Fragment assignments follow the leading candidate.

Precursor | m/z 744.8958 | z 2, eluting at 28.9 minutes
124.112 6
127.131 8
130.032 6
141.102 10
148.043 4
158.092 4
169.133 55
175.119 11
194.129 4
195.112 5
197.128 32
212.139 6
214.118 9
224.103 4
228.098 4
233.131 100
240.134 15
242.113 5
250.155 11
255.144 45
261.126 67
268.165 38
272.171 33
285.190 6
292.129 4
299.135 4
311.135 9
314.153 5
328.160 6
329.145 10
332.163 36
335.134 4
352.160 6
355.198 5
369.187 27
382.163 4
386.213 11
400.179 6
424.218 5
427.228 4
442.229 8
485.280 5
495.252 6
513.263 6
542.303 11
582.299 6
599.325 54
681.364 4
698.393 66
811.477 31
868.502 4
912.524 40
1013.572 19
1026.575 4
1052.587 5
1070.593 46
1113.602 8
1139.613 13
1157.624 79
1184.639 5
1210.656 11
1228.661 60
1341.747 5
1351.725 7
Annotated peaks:
175.119 y1
272.171 y2
386.213 y3
485.280 y4
542.303 y5
599.325 y6
698.393 y7
811.477 y8
912.524 y9
1013.572 y10
1070.593 y11
1157.624 y12
1228.661 y13
1341.747 y14
261.126 b2
332.163 b3
158.092 y1-NH3
255.144 y2-NH3
369.187 y3-NH3
582.299 y6-NH3
681.364 y7-NH3
1052.587 y11-H2O
1139.613 y12-H2O
1210.656 y13-H2O
197.128 b2-CH4SO
268.165 b3-CH4SO
314.153 b3-H2O
355.198 b4-CH4SO
513.263 b6-CH4SO
233.131 a2
214.118 int. VN
328.160 int. GGVN
Peptide call: M[+15.9949]LASGTTIVGGVNPR
ID confidence: 99%
PTMs: oxidation on M1 | Precursor error: +0.3 ppm | Matched intensity: 78% | Source protein: Succinate--CoA ligase [ADP-forming] subunit alpha (sucD, A0AA45L3A4) | Taxon: Actinosynnema pretiosum | Measured neutral mass: 1487.777 Da

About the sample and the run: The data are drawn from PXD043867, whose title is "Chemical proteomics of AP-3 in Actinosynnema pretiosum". Sample organism: Actinosynnema pretiosum. Mycelial lysate incubated with probe, UV 365 nm crosslinking, click to biotin-azide, streptavidin enrichment, on-bead trypsin digestion, TMT 126 (dead-YNE) / 127 (QG-YNE) labelling; nanoLC PepMap C18, Orbitrap Fusion Lumos. Protein cleavage by trypsin. MS instrument: Orbitrap Fusion Lumos | fragmentation: HCD.